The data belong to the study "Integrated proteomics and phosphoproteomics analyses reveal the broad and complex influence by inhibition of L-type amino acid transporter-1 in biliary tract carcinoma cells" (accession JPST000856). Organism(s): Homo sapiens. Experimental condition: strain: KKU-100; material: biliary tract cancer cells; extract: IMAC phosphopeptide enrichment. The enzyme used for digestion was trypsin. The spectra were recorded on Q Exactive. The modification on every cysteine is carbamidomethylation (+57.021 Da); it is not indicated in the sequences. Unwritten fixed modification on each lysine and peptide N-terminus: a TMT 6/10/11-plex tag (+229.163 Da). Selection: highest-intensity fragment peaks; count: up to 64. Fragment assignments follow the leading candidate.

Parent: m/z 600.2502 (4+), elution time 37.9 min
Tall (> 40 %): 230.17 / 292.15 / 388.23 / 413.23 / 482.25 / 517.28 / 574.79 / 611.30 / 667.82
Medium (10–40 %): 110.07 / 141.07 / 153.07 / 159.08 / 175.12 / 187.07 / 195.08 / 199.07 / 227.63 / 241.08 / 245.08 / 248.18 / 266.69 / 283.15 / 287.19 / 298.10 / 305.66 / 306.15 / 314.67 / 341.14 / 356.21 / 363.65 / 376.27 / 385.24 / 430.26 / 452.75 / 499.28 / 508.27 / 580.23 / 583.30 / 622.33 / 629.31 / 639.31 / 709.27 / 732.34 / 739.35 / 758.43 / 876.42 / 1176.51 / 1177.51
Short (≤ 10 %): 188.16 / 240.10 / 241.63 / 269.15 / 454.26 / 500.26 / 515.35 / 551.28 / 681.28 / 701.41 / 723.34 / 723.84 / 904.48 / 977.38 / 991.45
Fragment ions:
whole tag 230.17
b3-H3PO4+ 413.23
y10++ 667.82
y7++ 517.28
y5++ 388.23
y8++ 574.79
y1+ 376.27
b5-H3PO4+ 709.27
y6++ 452.75
y5-NH3+ 758.43
b1+ 287.19
b2-H3PO4+ 356.21
y11++ 732.34
b4-H3PO4+ 580.23
y2++ 266.69
y7-H2O++ 508.27
y9++ 639.31
y11-H2O++ iso1 723.84
y11-H2O++ 723.34
y4-NH3+ 701.41
y2-NH3+ 515.35
Possible sequences:
#1 GS[Phospho]GS[Phospho]EQEGEDEEGGERK | 0.99
Molecular formula: C83[13C]8H148N24[15N]2O45P2 | Calculated monoisotopic mass: 2396.9776 Da | Error: -2.5 ppm | Bonds covered: 10 of 16 | Protein match: RNA polymerase-associated protein CTR9 homolog (CTR9, Q6PD62) | Protein positions: 940-956 | Species: Homo sapiens | Order taken from the database: S2-Q6, G13-E15